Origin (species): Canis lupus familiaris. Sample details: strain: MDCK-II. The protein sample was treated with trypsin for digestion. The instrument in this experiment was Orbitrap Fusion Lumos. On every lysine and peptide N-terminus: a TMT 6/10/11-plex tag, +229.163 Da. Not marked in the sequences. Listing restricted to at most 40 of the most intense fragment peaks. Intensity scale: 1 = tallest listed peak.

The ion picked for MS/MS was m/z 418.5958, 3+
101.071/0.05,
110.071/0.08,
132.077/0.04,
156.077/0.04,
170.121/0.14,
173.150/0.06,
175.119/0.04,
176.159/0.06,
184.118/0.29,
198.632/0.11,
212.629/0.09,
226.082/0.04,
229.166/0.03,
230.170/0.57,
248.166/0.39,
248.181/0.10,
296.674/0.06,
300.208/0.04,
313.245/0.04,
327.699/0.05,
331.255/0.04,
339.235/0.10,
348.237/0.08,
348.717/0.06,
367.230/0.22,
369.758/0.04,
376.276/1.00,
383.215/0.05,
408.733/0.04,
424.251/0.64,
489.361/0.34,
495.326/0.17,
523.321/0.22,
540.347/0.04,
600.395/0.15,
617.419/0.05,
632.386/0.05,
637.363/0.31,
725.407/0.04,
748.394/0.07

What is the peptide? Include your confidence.
HGVNQLK, 99%

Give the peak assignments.
376.276 y1 | 489.361 y2 | 617.419 y3 | 367.230 b1 | 184.118 b1^2+ | 424.251 b2 | 212.629 b2^2+ | 523.321 b3 | 637.363 b4 | 383.215 b5^2+ | 600.395 y3-17 | 748.394 b5-17 | 339.235 a1 | 495.326 a3 | 101.071 imm Q | 110.071 imm H | 230.170 intact tag

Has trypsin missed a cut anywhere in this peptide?
No missed cleavages.